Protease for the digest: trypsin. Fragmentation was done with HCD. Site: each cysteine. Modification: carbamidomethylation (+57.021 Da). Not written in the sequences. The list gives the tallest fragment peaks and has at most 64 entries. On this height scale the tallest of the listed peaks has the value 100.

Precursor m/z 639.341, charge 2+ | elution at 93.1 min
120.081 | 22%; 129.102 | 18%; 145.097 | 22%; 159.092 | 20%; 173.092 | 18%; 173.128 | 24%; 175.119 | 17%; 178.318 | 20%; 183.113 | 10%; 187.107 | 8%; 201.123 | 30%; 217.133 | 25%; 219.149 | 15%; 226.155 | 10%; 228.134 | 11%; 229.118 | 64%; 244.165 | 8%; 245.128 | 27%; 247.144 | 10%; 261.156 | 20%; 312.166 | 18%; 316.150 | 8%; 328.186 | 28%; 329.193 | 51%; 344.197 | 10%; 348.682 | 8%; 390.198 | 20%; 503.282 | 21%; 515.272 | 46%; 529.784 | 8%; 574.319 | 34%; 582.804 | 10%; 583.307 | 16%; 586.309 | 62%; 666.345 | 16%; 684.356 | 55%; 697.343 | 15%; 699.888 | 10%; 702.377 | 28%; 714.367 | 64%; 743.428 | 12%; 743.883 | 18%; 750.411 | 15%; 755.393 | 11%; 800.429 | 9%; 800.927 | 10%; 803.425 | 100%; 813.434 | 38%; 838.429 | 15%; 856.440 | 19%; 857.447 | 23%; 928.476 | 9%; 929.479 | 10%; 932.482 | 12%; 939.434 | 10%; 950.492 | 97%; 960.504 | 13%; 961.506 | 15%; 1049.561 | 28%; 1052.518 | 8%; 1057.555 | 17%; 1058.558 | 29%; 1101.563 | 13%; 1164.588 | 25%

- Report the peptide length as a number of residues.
  It has 12 residues.

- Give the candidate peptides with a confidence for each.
  1) LDVFTQALEGGK (99%)

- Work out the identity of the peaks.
  120.08: immonium F
129.10: y1-H2O+
187.11: y2-NH3+
201.12: a2+
219.15: int(VF-CO)
229.12: b2+
247.14: int(VF)
261.16: y3+
328.19: b3+
390.20: y4+
503.28: y5+
574.32: y6+
582.80: y11++
702.38: y7+
803.43: y8+
932.48: y9-H2O+
950.49: y9+
1049.56: y10+
1164.59: y11+
Further peaks fit a co-eluting peptide: TAPKEDLTPFVQAWPGR (3+, m/z 638.34): b2+ 173.09, y1+ 175.12, y3+ 329.19, y4+ 515.27, y5+ 586.31, y6+ 714.37, b7+ 755.39, y7+ 813.43, b8+ 856.44, y8+ 960.50, y9+ 1057.56